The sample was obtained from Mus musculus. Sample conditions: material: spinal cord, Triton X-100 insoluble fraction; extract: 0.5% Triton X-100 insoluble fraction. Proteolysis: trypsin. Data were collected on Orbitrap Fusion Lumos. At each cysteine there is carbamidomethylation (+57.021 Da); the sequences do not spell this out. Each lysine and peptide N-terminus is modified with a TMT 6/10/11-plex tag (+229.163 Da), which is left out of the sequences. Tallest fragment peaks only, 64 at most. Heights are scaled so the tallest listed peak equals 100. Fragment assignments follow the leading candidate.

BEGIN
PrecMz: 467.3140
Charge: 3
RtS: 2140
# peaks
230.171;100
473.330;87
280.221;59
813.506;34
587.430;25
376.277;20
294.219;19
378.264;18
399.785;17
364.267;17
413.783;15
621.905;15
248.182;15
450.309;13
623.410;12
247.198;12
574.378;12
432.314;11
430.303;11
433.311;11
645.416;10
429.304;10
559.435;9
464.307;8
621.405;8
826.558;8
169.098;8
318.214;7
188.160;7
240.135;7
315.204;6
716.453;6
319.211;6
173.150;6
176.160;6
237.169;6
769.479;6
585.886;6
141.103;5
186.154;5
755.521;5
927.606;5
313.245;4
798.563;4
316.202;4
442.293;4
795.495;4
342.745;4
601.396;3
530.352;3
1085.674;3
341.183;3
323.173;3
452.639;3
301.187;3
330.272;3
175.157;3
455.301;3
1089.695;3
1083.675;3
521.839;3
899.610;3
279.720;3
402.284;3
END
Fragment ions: y1 = 376.277; y2 = 473.330; y2++ = 237.169; y3 = 574.378; y4 = 645.416; y5 = 716.453; y6 = 813.506; b1 = 587.430; b1++ = 294.219; b2++ = 342.745; b3 = 755.521; b3++ = 378.264; b4 = 826.558; b4++ = 413.783; b5 = 927.606; b5++ = 464.307; y6-H2O = 795.495; b5-H2O++ = 455.301; a1 = 559.435; a4 = 798.563; a5 = 899.610; int. PAA = 240.135; int. PAAT = 341.183; tag ion = 230.171
Likeliest peptide: KPAATPK (confident, 99%)
Precursor error: +2.5 ppm; Explained intensity: 56%; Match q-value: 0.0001